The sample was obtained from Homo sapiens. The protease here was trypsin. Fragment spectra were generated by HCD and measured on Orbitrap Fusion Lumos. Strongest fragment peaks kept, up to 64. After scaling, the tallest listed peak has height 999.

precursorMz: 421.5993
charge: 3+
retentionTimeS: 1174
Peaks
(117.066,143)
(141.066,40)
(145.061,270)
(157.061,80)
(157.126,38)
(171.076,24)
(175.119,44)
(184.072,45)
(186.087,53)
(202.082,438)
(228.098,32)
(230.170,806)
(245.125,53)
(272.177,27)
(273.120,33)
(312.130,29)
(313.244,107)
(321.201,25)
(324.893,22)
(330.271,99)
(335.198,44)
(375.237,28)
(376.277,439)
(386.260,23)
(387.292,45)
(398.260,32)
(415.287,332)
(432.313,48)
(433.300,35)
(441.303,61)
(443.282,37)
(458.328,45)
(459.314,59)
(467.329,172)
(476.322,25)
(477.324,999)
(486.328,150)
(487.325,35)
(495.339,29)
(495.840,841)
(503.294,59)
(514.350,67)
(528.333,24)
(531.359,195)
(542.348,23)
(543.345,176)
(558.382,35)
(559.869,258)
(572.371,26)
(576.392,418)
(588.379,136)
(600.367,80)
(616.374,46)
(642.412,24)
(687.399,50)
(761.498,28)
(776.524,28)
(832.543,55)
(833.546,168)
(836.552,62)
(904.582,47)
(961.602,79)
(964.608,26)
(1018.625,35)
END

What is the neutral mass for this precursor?
Taking the proton mass 1.00728 off the m/z and then multiplying by 3 gives 1261.776 Da.

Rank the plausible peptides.
SGGAGK(+229.16)VTK(+229.16) [99%]

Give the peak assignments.
477.324,y2
495.840,y5(2+)
230.170,intact tag
376.277,y1
202.082,b3
576.392,y3
415.287,internal GK(+229.16)
145.061,b2
559.869,y7(2+)
531.359,y6(2+)
543.345,internal GAGK(+229.16)
467.329,y4(2+)
486.328,internal AGK(+229.16)
117.066,a2
588.379,y8(2+)
459.314,y2-H2O
186.087,internal GGA
245.125,a4
687.399,b6
184.072,b3-H2O
387.292,internal GK(+229.16)-CO
458.328,y4-H2O(2+)
335.198,b6-H2O(2+)
558.382,y3-H2O
487.325,y5-NH3(2+)
273.120,b4
312.130,b5-H2O

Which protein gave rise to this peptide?
Elongation factor 1-alpha 2 (EEF1A2, Q05639), residues 445 to 453.